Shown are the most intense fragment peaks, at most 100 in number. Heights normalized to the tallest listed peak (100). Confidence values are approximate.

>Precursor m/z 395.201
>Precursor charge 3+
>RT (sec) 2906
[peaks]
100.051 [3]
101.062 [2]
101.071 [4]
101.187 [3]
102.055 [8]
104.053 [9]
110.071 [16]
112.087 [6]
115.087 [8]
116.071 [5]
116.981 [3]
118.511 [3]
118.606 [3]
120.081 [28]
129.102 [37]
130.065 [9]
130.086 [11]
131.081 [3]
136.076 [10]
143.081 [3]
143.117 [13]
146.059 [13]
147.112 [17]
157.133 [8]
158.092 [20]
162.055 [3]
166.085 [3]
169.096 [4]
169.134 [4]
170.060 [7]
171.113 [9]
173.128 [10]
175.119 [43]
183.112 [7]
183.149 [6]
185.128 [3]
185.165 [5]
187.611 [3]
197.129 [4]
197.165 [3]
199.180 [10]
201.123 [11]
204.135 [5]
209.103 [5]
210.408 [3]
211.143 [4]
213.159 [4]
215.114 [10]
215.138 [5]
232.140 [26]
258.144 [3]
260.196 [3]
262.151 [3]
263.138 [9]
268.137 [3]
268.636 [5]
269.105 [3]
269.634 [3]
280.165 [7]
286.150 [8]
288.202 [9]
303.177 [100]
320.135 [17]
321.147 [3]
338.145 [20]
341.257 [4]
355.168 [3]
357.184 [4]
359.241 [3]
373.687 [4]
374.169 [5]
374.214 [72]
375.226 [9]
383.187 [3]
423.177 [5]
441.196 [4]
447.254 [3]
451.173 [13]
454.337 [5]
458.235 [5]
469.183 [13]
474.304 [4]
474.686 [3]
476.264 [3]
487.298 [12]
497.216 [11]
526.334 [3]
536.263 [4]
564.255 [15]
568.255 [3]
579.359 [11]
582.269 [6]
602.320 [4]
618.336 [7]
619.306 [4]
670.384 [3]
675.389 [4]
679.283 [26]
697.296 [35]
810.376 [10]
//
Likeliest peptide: EAHMIDLAAGR
Reliability: very high, 99%
Theoretical neutral mass: 1182.5815 Da
Measured neutral mass: 1182.581 Da
Residues whose order the peaks leave open: E1-H3
Fragment assignments: 102.055: a1, 104.053: imm(M), 110.071: imm(H), 112.087: imm(R-NH3), 115.087: internal AA-CO, 143.081: internal AA, 157.133: internal LA-CO, 158.092: y1-NH3, 175.119: y1, 185.128: internal LA, 187.611: y4 2+, 209.103: internal AH, 215.114: y2-NH3, 232.140: y2, 269.105: internal HM, 286.150: y3-NH3, 303.177: y3, 320.135: b3-H2O, 338.145: b3, 357.184: y4-NH3, 374.214: y4, 451.173: b4-H2O, 469.183: b4, 487.298: y5, 497.216: internal HMID, 564.255: b5-H2O, 582.269: b5, 602.320: y6, 679.283: b6-H2O, 697.296: b6, 810.376: b7

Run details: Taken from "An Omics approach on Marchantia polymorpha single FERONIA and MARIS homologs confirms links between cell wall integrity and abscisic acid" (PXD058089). The sample analysed here came from Marchantia polymorpha. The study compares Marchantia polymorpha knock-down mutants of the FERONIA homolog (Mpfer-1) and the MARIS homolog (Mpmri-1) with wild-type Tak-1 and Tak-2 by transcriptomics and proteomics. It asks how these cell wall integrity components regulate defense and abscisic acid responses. Sample details: run type: fraction series; material: thallus with rhizoids; pooled conditions: Tak-1, Tak-2, Mpfer-1, Mpmri-1; extract: strong cation exchange fractionation; fraction: SCX fraction 8. The digest was prepared with trypsin. The measurements used Q Exactive Plus as the mass spectrometer and HCD for fragmentation.